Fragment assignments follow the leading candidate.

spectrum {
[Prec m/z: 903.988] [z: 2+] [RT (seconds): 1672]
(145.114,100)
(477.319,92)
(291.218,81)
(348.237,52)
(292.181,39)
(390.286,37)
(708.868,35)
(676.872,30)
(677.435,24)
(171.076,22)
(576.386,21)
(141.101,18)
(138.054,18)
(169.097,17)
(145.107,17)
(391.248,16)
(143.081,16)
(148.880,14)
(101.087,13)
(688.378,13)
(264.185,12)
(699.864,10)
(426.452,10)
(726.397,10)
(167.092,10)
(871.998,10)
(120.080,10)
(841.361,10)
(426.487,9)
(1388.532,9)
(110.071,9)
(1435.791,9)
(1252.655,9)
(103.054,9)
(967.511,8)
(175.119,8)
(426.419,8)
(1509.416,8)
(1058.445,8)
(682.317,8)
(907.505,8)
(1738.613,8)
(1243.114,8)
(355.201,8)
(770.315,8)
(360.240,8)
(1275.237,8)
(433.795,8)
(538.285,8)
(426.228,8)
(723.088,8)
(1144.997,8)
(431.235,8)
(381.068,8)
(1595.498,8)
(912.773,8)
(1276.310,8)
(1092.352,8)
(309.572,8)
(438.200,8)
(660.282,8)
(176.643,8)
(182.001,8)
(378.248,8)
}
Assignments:
ion	m/z
y1 +K(itraq4)	291.218
y2 +V	390.286
y3 +S	477.319
y4 +V	576.386
y5 +T	677.435
y12²⁺	708.868
b1 +(itraq4)-F	292.181
b2 +V	391.248
b5 +PAE	688.378
y12-CH4SO²⁺	676.872
y12-H2O²⁺	699.864
a1	264.185
imm. H	110.071
imm. F	120.080
Possible sequences: {"(itraq4)-FVPAEM(ox)GTHTVSVK(itraq4)": "confident, 99%"}
Monoisotopic mass: 1805.9589 Da; Backbone bonds with an ion: 8 of 13; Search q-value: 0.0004; Source protein: Filamin-A (FLNA, P21333); Position in protein: 2202-2215; Measured neutral mass: 1805.961 Da; Order taken from the database: P3-E5, M6-H9

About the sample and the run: organism=Homo sapiens. Sample details: material: brain vessel tissue; groups in itraq mix: control and three intracranial aneurysm subgroups (pooled). Digestion was done with trypsin. Instrument = LTQ Orbitrap; fragmentation = HCD.